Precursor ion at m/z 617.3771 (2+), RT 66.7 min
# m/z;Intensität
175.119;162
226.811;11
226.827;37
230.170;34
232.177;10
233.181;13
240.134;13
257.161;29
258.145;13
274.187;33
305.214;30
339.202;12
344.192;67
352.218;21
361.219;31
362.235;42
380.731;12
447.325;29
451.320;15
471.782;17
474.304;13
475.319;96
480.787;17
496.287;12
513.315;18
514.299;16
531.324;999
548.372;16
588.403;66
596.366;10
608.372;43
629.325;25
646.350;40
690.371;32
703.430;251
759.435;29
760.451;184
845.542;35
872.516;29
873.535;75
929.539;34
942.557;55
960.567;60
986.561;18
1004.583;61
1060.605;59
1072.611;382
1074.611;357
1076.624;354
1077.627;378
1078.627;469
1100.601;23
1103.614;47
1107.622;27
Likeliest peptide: (tmtpro)-GLIDGISVR
Est. probability: 0.99
Chemical formula: C48[13C]7H97N13[15N]2O16
Protein's organism: Bdellovibrio bacteriovorus
Precursor neutral mass: 1232.740 Da
Residues the ladder does not order: none
What each peak is: y1 (175.119) | y2 (274.187) | y3 (361.219) | y4 (474.304) | y5 (531.324) | y6 (646.350) | y7 (759.435) | y8 (872.516) | b1 (362.235) | b2 (475.319) | b3 (588.403) | b4 (703.430) | b5 (760.451) | b6 (873.535) | b7 (960.567) | y2-NH3 (257.161) | y3-NH3 (344.192) | y5-H2O (513.315) | y5-NH3 (514.299) | y6-NH3 (629.325) | b7-H2O (942.557) | a2 (447.325) | a6 (845.542) | p-H2O 2+ (608.372) | GIS-H2O internal (240.134) | GIS internal (258.145) | cleaved tag (305.214)

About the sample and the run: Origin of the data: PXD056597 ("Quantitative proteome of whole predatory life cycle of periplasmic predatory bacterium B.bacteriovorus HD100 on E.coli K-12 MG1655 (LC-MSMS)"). Origin (species): Bdellovibrio bacteriovorus HD100. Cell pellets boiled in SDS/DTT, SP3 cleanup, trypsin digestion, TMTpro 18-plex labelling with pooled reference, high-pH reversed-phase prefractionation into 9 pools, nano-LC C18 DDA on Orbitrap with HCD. Sample details: strain: HD100 and K-12 MG1655; material: cell pellet; genotype: wild type; medium: Ca/HEPES buffer. The enzyme used for digestion was trypsin. These spectra were measured on Orbitrap Fusion Lumos.